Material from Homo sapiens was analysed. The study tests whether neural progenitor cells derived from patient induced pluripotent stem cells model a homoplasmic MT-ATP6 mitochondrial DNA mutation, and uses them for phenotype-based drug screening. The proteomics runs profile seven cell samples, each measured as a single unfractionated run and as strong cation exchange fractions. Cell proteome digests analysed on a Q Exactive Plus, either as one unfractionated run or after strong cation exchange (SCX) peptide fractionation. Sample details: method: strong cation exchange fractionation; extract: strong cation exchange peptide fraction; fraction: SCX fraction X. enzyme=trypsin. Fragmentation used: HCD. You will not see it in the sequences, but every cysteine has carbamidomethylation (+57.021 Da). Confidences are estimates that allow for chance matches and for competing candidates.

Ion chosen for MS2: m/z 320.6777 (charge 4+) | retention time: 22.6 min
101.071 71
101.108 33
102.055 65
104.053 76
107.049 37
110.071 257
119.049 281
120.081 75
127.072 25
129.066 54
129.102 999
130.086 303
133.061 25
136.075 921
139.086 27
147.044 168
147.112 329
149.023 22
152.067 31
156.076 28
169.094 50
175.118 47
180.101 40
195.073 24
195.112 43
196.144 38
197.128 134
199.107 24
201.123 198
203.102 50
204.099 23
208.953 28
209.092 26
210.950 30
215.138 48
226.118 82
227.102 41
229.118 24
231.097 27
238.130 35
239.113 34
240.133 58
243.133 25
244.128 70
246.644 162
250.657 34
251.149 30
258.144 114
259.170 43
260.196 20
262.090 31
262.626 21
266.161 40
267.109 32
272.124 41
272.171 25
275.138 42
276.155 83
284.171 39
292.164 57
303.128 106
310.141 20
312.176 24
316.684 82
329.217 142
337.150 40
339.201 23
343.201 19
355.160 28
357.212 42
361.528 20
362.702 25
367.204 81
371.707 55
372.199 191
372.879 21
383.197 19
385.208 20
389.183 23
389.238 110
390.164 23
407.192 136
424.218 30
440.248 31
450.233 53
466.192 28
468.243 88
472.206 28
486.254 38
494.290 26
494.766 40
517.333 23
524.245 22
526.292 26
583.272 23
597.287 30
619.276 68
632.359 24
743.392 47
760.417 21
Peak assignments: 101.071 immonium Q, 101.108 immonium K, 102.055 immonium E, 129.102 y1-H2O, 130.086 y1-NH3, 136.075 immonium Y, 147.112 y1, 204.099 b3++, 250.657 y4-NH3++, 258.144 y2-H2O, 259.170 y4++, 275.138 b2-NH3, 276.155 y2, 292.164 b2, 316.684 y5++, 357.212 int KDI, 371.707 y6-H2O++, 372.199 y6-NH3++, 372.879 y9+++, 389.183 b3-H2O, 389.238 y3, 390.164 b3-NH3, 407.192 b3, 486.254 y8-NH3++, 494.766 y8++, 517.333 y4, 632.359 y5, 743.392 y6-NH3, 760.417 y6
Peptide: YKDIQDKLEK - confident, 99%
Chemical formula: C57H94N14O19
Theoretical neutral mass: 1278.6820 Da
Precursor mass error: -0.2 ppm
Intensity explained: 52%
Protein: Structural maintenance of chromosomes protein 6 (SMC6, Q96SB8)
Residues: 325-334
Taxon: Homo sapiens
Measured neutral mass: 1278.682 Da
Residues whose order the peaks leave open: none